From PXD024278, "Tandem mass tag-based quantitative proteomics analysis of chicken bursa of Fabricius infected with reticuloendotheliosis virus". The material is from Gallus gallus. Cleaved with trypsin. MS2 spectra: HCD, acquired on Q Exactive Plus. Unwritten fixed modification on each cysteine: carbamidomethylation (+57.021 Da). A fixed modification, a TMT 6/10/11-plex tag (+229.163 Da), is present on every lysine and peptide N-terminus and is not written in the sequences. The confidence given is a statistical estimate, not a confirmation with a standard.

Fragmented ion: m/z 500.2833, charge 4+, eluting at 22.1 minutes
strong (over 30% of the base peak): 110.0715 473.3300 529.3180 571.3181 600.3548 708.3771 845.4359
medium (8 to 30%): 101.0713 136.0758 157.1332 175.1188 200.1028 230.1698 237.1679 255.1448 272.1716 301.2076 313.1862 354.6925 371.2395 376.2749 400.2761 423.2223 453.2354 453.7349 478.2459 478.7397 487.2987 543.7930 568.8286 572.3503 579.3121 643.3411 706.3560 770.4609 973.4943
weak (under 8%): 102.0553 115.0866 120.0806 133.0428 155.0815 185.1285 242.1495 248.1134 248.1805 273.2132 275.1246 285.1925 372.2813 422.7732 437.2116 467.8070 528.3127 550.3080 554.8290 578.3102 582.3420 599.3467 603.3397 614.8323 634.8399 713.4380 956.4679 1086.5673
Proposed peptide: AVEALGAALQHHAEVPR
Chance of being right: 0.99
Modifications: only the fixed ones; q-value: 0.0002; Measured neutral mass: 1997.104 Da; Order taken from the database: A13-E14
Peak labels: 175.1188 = y1; 272.1716 = y2; 371.2395 = y3; 571.3181 = y5; 708.3771 = y6; 354.6925 = y6^2; 845.4359 = y7; 423.2223 = y7^2; 973.4943 = y8; 543.7930 = y9^2; 579.3121 = y10^2; 614.8323 = y11^2; 643.3411 = y12^2; 301.2076 = b1; 400.2761 = b2; 529.3180 = b3; 600.3548 = b4; 713.4380 = b5; 770.4609 = b6; 255.1448 = y2-NH3; 956.4679 = y8-NH3; 478.2459 = y8-H2O^2; 478.7397 = y8-NH3^2; 582.3420 = b4-H2O; 273.2132 = a1; 372.2813 = a2; 157.1332 = internal AL-CO; 185.1285 = internal AL; 200.1028 = internal GAA; 242.1495 = internal LQ; 275.1246 = internal HH; 313.1862 = internal ALQ; 437.2116 = internal HAEV; 101.0713 = imm Q; 102.0553 = imm E; 110.0715 = imm H; 230.1698 = tag ion